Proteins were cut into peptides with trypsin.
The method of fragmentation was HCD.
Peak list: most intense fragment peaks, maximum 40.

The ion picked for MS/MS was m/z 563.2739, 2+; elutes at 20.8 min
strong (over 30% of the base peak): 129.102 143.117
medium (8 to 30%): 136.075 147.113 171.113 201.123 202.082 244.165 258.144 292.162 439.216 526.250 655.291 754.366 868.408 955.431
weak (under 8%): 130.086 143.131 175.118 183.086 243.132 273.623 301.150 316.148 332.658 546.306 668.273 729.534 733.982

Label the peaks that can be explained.
147.11 -> y1+, 439.22 -> y3+, 526.25 -> y4+, 655.29 -> y5+, 754.37 -> y6+, 868.41 -> y7+, 955.43 -> y8+, 171.11 -> b2+, 258.14 -> b3+, 129.10 -> y1-H2O+, 130.09 -> y1-NH3+, 143.12 -> a2+, 201.12 -> IS internal, 202.08 -> SN internal, 301.15 -> SNV internal, 316.15 -> VES internal, 136.08 -> immonium Y

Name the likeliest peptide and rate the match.
#1 GISNVESYEK	confident

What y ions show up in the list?
y1, y3, y4, y5, y6, y7 and y8.

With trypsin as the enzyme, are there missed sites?
Missed cleavages: none.